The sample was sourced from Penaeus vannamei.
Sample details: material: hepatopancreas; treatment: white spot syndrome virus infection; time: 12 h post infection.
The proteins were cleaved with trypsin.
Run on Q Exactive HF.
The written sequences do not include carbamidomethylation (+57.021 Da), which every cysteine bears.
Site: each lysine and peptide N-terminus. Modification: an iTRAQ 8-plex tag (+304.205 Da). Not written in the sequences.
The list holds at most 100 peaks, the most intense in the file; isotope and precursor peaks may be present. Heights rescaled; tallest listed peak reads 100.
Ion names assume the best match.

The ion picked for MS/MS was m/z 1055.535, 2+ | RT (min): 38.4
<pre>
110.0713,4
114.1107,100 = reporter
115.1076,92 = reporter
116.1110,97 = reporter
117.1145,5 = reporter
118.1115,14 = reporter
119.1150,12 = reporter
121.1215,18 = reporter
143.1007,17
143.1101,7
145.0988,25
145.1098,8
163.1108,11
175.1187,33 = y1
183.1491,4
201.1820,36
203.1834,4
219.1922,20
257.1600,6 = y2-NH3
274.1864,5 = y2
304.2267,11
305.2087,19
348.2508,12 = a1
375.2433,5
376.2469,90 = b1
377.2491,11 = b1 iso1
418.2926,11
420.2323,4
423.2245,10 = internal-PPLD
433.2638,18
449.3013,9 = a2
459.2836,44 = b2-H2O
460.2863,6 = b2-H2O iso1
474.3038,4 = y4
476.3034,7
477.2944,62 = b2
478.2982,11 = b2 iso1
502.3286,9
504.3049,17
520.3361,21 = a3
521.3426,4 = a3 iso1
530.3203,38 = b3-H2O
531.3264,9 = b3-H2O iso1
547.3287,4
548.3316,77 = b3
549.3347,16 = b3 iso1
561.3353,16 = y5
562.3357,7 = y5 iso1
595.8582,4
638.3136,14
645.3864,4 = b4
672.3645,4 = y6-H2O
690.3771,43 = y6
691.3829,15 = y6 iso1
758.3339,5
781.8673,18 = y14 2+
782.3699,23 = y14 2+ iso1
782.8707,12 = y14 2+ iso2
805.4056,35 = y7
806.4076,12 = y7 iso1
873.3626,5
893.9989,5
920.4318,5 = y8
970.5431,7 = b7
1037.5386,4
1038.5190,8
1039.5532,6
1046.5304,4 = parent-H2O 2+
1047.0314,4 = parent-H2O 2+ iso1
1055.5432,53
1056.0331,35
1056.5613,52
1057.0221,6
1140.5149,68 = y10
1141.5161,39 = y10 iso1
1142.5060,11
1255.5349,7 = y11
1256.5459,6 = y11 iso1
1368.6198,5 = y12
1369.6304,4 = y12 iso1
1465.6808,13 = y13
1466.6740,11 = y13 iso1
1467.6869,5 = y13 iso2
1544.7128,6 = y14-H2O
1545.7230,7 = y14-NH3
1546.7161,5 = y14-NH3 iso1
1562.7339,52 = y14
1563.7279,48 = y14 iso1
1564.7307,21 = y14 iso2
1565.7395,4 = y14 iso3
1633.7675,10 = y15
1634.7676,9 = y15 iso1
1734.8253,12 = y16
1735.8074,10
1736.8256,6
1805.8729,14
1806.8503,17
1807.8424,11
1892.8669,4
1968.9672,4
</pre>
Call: ATAPPLDGYDDESSIVR [0.99]
Elemental formula: C84[13C]7H144N23[15N]O33; Cleavages seen: 14 of 16; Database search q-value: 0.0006; Protein match: Uncharacterized protein (C7M84_010957, A0A3R7PG71); Location: 266-282; Measured neutral mass: 2109.055 Da; Residues whose order the peaks leave open: G8-Y9, S14-I15